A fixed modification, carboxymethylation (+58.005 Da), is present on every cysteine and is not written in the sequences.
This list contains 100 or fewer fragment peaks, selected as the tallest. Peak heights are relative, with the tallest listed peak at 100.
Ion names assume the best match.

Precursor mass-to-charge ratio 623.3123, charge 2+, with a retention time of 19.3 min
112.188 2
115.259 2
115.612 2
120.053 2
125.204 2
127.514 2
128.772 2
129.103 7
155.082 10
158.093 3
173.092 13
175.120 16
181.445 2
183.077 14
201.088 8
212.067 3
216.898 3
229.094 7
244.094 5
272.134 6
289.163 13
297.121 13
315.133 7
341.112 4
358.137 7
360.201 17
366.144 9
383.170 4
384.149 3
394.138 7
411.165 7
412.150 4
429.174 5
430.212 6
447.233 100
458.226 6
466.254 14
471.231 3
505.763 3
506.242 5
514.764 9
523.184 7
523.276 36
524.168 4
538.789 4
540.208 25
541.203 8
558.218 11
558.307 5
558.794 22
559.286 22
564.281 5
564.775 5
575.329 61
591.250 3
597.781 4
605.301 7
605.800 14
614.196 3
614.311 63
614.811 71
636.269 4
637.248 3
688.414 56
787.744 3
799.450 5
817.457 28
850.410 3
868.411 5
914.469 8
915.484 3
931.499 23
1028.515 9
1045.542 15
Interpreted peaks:
m/z 175.120: y1 +R
m/z 289.163: y2 +N
m/z 360.201: y3 +A
m/z 447.233: y4 +S
m/z 575.329: y5 +K
m/z 688.414: y6 +L
m/z 817.457: y7 +E
m/z 931.499: y8 +N
m/z 466.254: y8^2+
m/z 1045.542: y9 +N
m/z 523.276: y9^2+
m/z 558.794: y10^2+ +A
m/z 201.088: b2 +EA
m/z 315.133: b3 +N
m/z 429.174: b4 +N
m/z 558.218: b5 +E
m/z 158.093: y1-NH3
m/z 272.134: y2-NH3
m/z 558.307: y5-NH3
m/z 799.450: y7-H2O
m/z 914.469: y8-NH3
m/z 1028.515: y9-NH3
m/z 514.764: y9-NH3^2+
m/z 183.077: b2-H2O
m/z 297.121: b3-H2O
m/z 411.165: b4-H2O
m/z 412.150: b4-NH3
m/z 540.208: b5-H2O
m/z 173.092: a2
m/z 614.311: prec-H2O^2+
m/z 229.094: internal-NN
m/z 244.094: internal-NE
m/z 358.137: internal-NNE
m/z 614.811: prec-H2O^2+ isotope
Candidate: EANNELKSANR
ID confidence: 99%
Modifications: none; Molecular formula: C49H84N18O20; Calculated mass: 1244.6109 Da; Error: -0.7 ppm; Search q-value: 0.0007; Measured neutral mass: 1244.610 Da

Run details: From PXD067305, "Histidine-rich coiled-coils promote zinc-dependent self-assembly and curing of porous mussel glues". Origin (species): Mytilus edulis. The study examines a histidine-rich mussel foot protein (mefp-12) and its role in zinc-dependent assembly and curing of mussel adhesive plaques. Gel bands of mussel glue proteins were analysed by proteomics to identify proteins. The digesting enzyme was trypsin. Instrument used: Orbitrap Fusion.